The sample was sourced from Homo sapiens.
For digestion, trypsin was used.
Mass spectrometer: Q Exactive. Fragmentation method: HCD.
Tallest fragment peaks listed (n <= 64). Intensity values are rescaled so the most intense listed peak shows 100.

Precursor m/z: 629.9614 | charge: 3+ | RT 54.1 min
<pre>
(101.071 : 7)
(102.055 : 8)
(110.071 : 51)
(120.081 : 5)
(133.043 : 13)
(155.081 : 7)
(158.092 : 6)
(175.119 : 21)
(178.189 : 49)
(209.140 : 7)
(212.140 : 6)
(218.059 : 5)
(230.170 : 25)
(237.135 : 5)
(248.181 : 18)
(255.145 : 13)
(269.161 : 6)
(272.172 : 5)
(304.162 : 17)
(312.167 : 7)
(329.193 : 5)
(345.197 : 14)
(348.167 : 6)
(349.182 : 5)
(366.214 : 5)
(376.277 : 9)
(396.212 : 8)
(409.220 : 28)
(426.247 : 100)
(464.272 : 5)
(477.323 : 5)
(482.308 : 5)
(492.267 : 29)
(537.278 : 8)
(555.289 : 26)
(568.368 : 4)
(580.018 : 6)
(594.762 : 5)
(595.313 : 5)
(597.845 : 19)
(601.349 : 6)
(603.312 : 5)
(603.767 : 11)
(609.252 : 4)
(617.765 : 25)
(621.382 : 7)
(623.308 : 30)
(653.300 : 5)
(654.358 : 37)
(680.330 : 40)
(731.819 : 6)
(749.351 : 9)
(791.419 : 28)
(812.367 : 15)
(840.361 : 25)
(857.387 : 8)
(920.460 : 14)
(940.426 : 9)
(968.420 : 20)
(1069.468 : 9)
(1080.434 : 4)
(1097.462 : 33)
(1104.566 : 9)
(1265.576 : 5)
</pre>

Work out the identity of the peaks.
175.119: y1, 272.172: y2, 329.193: y3, 426.247: y4, 555.289: y5, 654.358: y6, 791.419: y7, 396.212: y7++, 920.460: y8, 1265.576: y11, 345.197: b1, 492.267: b2, 623.308: b3, 680.330: b4, 840.361: b5, 968.420: b6, 1097.462: b7, 617.765: b8++, 731.819: b10++, 857.387: b13++, 158.092: y1-NH3, 255.145: y2-NH3, 312.167: y3-NH3, 409.220: y4-NH3, 537.278: y5-H2O, 1080.434: b7-NH3, 609.252: b8-NH3++, 464.272: a2, 595.313: a3, 812.367: a5, 940.426: a6, 1069.468: a7, 155.081: int(PG), 209.140: int(HV-CO), 218.059: int(GC(cam)), 237.135: int(HV), 101.071: immonium Q, 102.055: immonium E, 110.071: immonium H, 120.081: immonium F, 133.043: immonium C(cam), 230.170: whole tag

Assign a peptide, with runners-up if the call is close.
(tmt)-DFMGC(cam)QEHVEPGPR
Assignment confidence: 99%
Other contenders: none found

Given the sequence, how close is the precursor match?
Calculation gives m/z 629.9608, hence an error of +0.9 ppm.